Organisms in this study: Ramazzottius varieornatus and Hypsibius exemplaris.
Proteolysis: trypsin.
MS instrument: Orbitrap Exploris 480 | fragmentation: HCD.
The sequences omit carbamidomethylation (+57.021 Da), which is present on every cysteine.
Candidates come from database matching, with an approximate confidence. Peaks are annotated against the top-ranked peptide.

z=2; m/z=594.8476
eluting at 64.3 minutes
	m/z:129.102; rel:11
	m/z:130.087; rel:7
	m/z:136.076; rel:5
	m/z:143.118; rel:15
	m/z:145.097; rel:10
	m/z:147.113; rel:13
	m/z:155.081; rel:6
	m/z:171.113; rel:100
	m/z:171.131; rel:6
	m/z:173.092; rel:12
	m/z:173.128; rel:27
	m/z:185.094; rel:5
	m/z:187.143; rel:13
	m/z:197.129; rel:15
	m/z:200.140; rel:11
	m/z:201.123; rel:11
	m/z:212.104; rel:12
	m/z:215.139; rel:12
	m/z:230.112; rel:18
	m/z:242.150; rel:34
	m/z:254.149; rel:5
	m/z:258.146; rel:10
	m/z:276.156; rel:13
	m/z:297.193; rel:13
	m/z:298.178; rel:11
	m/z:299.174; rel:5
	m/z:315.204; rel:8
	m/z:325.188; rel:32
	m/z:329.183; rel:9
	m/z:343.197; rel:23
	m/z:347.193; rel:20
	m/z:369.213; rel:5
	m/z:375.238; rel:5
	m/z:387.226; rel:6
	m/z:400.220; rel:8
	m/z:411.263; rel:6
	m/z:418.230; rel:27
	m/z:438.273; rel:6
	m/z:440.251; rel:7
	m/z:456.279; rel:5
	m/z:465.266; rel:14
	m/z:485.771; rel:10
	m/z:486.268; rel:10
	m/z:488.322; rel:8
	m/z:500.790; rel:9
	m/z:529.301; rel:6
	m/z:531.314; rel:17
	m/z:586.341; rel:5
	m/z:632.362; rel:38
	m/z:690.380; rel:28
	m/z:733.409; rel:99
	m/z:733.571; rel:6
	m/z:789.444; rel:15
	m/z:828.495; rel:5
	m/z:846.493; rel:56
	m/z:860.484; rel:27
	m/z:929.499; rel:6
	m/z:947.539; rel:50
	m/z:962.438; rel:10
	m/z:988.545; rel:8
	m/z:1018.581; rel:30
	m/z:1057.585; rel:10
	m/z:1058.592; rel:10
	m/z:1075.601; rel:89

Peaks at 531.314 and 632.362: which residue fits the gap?
The peaks are 101.048 apart, matching threonine (T) with residue mass 101.048.

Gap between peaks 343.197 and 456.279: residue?
Observed 113.082, residue mass 113.084, matched to leucine or isoleucine (L/I).

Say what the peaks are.
y1-H2O at 129.10 | y1-NH3 at 130.09 | a2 at 143.12 | AT-CO internal at 145.10 | y1 at 147.11 | AT-H2O internal at 155.08 | b2 at 171.11 | AT internal at 173.09 | TL-CO internal at 187.14 | TL-H2O internal at 197.13 | GAT-H2O internal at 212.10 | TL internal at 215.14 | GAT internal at 230.11 | b3 at 242.15 | y2-H2O at 258.15 | y2 at 276.16 | a4 at 315.20 | b4-H2O at 325.19 | y3-H2O at 329.18 | b4 at 343.20 | y3 at 347.19 | ATLT internal at 387.23 | y4-H2O at 400.22 | y4 at 418.23 | b5-H2O at 438.27 | b5 at 456.28 | y9-H2O^2+ at 465.27 | y10-H2O^2+ at 500.79 | y11-H2O^2+ at 529.30 | y5 at 531.31 | y6 at 632.36 | y7 at 733.41 | y8 at 846.49 | y9 at 947.54 | y10 at 1018.58 | y11-H2O at 1057.59 | y11-H2O iso1 at 1058.59 | y11 at 1075.60

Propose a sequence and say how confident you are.
IGATLTTLAAEK 0.99
Looks chimeric with: SLQAVSDITVR/2 at m/z 594.83, with b2 at 201.12 | y3 at 375.24 | y4 at 488.32 | y6 at 690.38 | y7 at 789.44 | y8 at 860.48 | y9 at 988.55